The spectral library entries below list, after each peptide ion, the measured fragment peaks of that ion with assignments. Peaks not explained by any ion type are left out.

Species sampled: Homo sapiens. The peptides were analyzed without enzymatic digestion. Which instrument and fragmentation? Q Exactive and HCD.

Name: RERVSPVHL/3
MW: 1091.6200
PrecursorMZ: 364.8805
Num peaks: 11
84.0449 15 imm E-H2O
86.0970 88 imm L/I
102.0554 11 imm E
110.0716 100 imm H
132.1019 30 y1
269.1606 10 y2
286.1500 5 b2
363.2067 4 b6²⁺
403.7310 15 b7-H2O²⁺
412.7404 87 b7²⁺
481.2708 30 b8²⁺
Conf.: probable

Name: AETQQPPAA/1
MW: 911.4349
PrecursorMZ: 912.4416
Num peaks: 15
201.0872 2 b2
230.1134 3 internal-TQ
257.1248 2 internal-QQ
258.1451 7 y3
266.1501 1 internal-PPA
355.1973 100 y4
358.1719 5 internal-TQQ
412.1830 3 b4-H2O
430.1936 2 b4
483.2565 3 y5
540.2416 3 b5-H2O
541.2290 2 b5-NH3
558.2514 7 b5
655.3030 3 b6
823.3880 1 b8
Conf.: probable
Runners-up: GDLGSQPPAA - unlikely

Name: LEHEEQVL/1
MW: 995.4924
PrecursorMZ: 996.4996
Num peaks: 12
86.0967 12 imm L/I
110.0716 16 imm H
380.1925 31 b3
491.2224 8 b4-H2O
509.2334 51 b4
638.2763 46 b5
748.3311 9 b6-H2O
754.3652 32 y6
766.3364 79 b6
848.3851 8 b7-NH3
865.4069 100 b7
978.4763 20 precursor-H2O
Conf.: confident